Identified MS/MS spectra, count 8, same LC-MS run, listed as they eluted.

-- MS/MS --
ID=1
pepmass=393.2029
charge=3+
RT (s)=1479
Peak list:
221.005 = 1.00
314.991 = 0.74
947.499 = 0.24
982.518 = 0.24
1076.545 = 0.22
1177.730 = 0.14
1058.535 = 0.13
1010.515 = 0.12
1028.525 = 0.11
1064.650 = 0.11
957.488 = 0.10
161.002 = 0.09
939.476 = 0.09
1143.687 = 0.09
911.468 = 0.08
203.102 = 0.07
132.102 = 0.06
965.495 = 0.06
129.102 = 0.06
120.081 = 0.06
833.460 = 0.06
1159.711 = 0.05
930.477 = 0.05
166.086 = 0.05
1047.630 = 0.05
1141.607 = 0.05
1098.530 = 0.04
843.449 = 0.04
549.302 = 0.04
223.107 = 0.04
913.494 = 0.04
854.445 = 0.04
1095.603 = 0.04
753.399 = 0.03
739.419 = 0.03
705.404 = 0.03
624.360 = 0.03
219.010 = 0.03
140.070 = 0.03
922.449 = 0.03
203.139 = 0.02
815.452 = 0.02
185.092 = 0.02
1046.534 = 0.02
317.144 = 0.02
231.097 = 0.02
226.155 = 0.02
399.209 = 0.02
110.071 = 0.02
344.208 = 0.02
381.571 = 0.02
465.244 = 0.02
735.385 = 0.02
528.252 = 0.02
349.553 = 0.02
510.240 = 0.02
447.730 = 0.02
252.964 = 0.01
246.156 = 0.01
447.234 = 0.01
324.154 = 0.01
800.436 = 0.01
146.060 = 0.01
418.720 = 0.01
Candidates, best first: {"TENQRPKTGF": 0.99}
Modified residues: none
Theoretical neutral mass: 1176.5887 Da
Cleavages seen: 8 of 9
Peak identities: 947.499 [y8], 1076.545 [y9], 1058.535 [y9-H2O], 203.102 [a2], 120.081 [Imm-F], 833.460 [y7], 930.477 [y8-NH3], 166.086 [y1], 549.302 [y5], 223.107 [y2], 854.445 [b7], 705.404 [y6], 815.452 [y7-H2O], 317.144 [a3], 231.097 [b2], 399.209 [internal NQR], 528.252 [internal ENQR], 324.154 [y3], 418.720 [b7-H2O++]

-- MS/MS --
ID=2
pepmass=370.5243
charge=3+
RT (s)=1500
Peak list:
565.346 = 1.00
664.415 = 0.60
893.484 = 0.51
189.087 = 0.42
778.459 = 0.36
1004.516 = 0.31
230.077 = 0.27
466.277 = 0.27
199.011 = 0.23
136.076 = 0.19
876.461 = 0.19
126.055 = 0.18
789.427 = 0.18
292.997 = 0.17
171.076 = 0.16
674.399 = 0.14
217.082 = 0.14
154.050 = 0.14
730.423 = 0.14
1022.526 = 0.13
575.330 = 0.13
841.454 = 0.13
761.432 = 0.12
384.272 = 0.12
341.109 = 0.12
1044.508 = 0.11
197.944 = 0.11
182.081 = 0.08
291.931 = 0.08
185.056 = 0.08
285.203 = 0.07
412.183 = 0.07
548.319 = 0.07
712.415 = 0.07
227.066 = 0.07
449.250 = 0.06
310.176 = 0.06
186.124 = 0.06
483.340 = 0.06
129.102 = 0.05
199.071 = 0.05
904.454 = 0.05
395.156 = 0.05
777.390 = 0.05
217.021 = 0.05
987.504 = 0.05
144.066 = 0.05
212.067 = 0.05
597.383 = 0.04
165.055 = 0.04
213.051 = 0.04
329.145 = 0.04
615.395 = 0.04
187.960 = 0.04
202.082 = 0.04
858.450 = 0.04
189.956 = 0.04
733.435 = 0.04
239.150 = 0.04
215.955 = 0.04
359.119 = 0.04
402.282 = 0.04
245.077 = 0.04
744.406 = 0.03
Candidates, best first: {"SEDNVVRKY": 0.99}
Modified residues: none
Theoretical neutral mass: 1108.5513 Da
Cleavages seen: 8 of 8
Peak identities: 565.346 [y4], 664.415 [y5], 893.484 [y7], 189.087 [a2], 778.459 [y6], 1004.516 [y8-H2O], 230.077 [internal DN], 466.277 [y3], 136.076 [Imm-Y], 876.461 [y7-NH3], 217.082 [b2], 1022.526 [y8], 761.432 [y6-NH3], 384.272 [internal VRK], 341.109 [internal EDN-H2O], 182.081 [y1], 285.203 [internal RK], 548.319 [y4-NH3], 227.066 [internal ED-H2O], 449.250 [y3-NH3], 310.176 [y2], 483.340 [internal VVRK], 199.071 [b2-H2O], 329.145 [internal DNV], 202.082 [internal DN-CO], 359.119 [internal EDN], 245.077 [internal ED]

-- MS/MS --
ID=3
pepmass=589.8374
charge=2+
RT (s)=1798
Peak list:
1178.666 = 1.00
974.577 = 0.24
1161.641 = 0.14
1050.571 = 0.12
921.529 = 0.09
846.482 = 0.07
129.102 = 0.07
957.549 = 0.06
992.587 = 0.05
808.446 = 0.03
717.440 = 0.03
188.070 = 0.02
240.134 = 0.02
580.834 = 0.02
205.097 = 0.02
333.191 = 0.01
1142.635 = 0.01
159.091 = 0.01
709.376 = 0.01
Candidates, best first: {"KEIVRGYKW": 0.99}
Modified residues: none
Theoretical neutral mass: 1177.6608 Da
Cleavages seen: 6 of 8
Peak identities: 1178.666 [precursor], 974.577 [b8], 1050.571 [y8], 921.529 [y7], 846.482 [b7], 957.549 [b8-NH3], 808.446 [y6], 240.134 [b2-H2O], 580.834 [precursor-H2O++], 205.097 [y1], 333.191 [y2], 159.091 [Imm-W], 709.376 [y5]

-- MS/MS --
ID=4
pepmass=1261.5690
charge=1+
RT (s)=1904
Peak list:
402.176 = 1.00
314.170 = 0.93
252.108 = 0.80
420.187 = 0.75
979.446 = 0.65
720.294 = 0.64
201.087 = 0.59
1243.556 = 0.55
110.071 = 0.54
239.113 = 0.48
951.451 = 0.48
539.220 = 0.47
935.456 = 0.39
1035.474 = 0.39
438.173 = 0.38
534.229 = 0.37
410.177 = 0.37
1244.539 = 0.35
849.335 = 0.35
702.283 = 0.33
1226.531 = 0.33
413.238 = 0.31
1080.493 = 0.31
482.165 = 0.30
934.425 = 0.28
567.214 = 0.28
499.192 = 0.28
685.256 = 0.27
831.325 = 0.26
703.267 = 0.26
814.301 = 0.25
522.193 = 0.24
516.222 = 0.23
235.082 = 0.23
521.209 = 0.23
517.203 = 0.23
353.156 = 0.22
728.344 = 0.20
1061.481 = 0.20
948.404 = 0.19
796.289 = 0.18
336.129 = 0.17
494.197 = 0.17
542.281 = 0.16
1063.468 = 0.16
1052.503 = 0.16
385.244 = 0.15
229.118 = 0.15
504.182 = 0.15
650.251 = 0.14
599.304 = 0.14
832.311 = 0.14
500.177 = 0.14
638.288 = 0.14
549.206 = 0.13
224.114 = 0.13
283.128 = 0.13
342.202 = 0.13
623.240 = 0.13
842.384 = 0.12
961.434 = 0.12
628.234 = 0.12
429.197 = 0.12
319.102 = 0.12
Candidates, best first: {"AEIVEGENHTY": 0.99}
Modified residues: none
Theoretical neutral mass: 1260.5622 Da
Cleavages seen: 9 of 10
Peak identities: 402.176 [y3-H2O], 314.170 [b3], 252.108 [internal NH], 420.187 [y3], 979.446 [b9], 720.294 [y6], 201.087 [b2], 1243.556 [precursor-H2O], 110.071 [Imm-H], 239.113 [internal HT], 951.451 [a9], 438.173 [internal GENH], 534.229 [y4], 1244.539 [precursor-NH3], 849.335 [y7], 702.283 [y6-H2O], 413.238 [b4], 1080.493 [b10], 831.325 [y7-H2O], 703.267 [y6-NH3], 516.222 [y4-H2O], 353.156 [internal NHT], 728.344 [b7], 1061.481 [y9], 948.404 [y8], 542.281 [b5], 1063.468 [b10-NH3], 1052.503 [a10], 385.244 [a4], 229.118 [internal VE], 599.304 [b6], 832.311 [y7-NH3], 224.114 [internal NH-CO], 283.128 [y2], 342.202 [internal EIV], 842.384 [b8], 961.434 [b9-H2O]

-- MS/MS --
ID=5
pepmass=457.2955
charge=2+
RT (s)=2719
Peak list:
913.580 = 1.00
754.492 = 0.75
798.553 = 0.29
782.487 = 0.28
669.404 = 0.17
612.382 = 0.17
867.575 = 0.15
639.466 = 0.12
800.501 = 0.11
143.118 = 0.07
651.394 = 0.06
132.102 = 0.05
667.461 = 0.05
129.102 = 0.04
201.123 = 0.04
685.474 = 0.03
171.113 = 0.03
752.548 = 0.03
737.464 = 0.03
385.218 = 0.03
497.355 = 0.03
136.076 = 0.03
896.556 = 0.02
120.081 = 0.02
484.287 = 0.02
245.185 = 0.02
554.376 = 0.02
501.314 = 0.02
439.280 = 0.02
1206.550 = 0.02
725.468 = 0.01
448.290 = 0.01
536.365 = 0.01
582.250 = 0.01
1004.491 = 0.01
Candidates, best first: {"DLRVKGIL": 0.90, "DIRVGKII": 0.05}
Different peptides fit this precursor.
Modified residues: none
Theoretical neutral mass: 912.5757 Da
Cleavages seen: 7 of 7
Peak identities for the leading candidate: 913.580 [precursor], 754.492 [a7], 798.553 [y7], 782.487 [b7], 669.404 [b6], 612.382 [b5], 651.394 [b6-H2O], 132.102 [y1], 201.123 [a2], 685.474 [y6], 385.218 [b3], 497.355 [internal LRVK], 484.287 [b4], 245.185 [y2], 448.290 [precursor-H2O++]

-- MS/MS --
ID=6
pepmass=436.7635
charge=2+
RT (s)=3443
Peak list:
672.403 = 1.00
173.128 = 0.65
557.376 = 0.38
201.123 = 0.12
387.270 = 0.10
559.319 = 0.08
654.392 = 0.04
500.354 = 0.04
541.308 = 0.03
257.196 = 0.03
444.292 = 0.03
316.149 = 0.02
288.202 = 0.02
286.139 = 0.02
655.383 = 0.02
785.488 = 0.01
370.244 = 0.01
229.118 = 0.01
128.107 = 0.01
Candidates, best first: {"SLDGIVRL": 0.99}
Modified residues: none
Theoretical neutral mass: 871.5127 Da
Cleavages seen: 6 of 7
Peak identities: 672.403 [y6], 173.128 [a2], 557.376 [y5], 201.123 [b2], 387.270 [y3], 654.392 [y6-H2O], 500.354 [y4], 316.149 [b3], 288.202 [y2], 286.139 [internal LDG], 785.488 [y7], 370.244 [y3-NH3], 229.118 [internal LD]

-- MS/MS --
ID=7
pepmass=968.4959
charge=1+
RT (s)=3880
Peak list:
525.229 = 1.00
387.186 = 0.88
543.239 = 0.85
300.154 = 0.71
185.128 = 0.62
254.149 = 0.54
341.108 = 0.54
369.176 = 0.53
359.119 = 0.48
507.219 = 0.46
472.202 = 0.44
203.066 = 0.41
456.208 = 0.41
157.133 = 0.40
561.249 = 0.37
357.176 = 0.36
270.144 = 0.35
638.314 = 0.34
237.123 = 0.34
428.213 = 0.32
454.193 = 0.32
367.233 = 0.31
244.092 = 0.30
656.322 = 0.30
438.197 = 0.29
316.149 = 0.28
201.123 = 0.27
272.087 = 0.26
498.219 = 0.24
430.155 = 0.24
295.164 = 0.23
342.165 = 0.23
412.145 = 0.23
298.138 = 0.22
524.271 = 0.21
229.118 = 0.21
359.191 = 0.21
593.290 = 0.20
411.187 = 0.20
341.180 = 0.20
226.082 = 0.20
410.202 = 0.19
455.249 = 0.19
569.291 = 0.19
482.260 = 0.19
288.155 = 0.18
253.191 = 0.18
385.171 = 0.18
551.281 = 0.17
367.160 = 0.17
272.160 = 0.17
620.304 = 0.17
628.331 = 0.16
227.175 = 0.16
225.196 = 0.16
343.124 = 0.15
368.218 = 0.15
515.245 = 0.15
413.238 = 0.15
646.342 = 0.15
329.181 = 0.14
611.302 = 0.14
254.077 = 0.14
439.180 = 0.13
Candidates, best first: {"ALDSSSILY": 0.99}
Modified residues: none
Theoretical neutral mass: 967.4862 Da
Cleavages seen: 5 of 8
Peak identities: 387.186 [b4], 543.239 [b6-H2O], 300.154 [b3], 185.128 [b2], 369.176 [b4-H2O], 456.208 [b5-H2O], 157.133 [a2], 561.249 [b6], 270.144 [internal SSI-H2O], 656.322 [b7-H2O], 316.149 [internal LDS], 295.164 [y2], 298.138 [internal LDS-H2O], 359.191 [a4], 288.155 [internal SSI], 272.160 [a3]

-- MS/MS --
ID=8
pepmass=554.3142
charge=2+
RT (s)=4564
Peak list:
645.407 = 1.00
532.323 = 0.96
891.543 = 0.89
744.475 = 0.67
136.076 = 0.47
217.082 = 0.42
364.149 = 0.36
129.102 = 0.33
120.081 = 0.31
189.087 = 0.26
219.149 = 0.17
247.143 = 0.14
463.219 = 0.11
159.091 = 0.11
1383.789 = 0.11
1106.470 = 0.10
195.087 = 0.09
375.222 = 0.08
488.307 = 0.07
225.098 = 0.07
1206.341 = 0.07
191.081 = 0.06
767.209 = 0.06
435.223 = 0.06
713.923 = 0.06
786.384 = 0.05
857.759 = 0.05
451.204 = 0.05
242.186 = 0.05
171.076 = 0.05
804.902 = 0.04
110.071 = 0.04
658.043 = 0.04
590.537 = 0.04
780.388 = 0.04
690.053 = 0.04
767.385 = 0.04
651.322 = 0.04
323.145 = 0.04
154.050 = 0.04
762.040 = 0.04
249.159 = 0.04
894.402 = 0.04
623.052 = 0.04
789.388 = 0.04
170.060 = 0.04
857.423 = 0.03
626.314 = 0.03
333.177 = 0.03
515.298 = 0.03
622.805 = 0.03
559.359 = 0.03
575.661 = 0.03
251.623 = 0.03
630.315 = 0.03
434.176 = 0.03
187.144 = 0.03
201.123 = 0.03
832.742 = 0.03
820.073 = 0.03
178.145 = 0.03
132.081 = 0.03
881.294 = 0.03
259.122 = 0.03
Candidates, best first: {"SEFVLPRFI": 0.98}
Modified residues: none
Theoretical neutral mass: 1106.6124 Da
Cleavages seen: 4 of 8
Peak identities: 645.407 [y5], 532.323 [y4], 891.543 [y7], 744.475 [y6], 217.082 [b2], 364.149 [b3], 120.081 [Imm-F], 189.087 [a2], 219.149 [internal FV-CO], 247.143 [internal FV], 463.219 [b4], 435.223 [a4], 515.298 [y4-NH3]

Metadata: Species of origin: Homo sapiens. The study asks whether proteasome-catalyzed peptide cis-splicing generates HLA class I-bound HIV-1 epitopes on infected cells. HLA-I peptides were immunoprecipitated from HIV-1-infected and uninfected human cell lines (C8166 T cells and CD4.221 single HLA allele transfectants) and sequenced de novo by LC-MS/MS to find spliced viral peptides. Recorded for this sample: strain: C8166; material: T cell line cells; treatment: uninfected; extract: HLA class I-bound peptides (W6/32 immunoprecipitation). Measurement was carried out with no protease digestion. The peptides were measured on Orbitrap Fusion Lumos.